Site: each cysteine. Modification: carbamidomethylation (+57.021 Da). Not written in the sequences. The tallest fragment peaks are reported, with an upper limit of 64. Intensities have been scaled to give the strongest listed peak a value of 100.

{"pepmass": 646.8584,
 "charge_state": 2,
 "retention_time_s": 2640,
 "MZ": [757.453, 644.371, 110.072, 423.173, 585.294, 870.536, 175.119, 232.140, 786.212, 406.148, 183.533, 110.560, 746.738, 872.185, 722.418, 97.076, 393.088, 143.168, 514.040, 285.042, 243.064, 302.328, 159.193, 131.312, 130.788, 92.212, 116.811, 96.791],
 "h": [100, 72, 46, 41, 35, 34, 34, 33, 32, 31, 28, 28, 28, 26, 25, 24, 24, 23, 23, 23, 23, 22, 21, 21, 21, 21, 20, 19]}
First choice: NGNHIIVLAEGR
Chance of being right: 90%
Other candidates: nothing close
Calculated mass: 1291.6997 Da
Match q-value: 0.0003
Source protein: adenosylhomocysteinase (AHCY, A0A671US62)
Location: 352-363
Species: Sparus aurata
Measured neutral mass: 1291.702 Da
What each peak is: {"110.072": "Imm-H", "175.119": "y1", "232.140": "y2", "406.148": "b4-NH3", "423.173": "b4", "644.371": "y6", "757.453": "y7", "870.536": "y8"}

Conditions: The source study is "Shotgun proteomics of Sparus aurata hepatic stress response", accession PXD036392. Sampled organism(s): Sparus aurata. Digestion of the proteins employed trypsin. MS used: Q Exactive.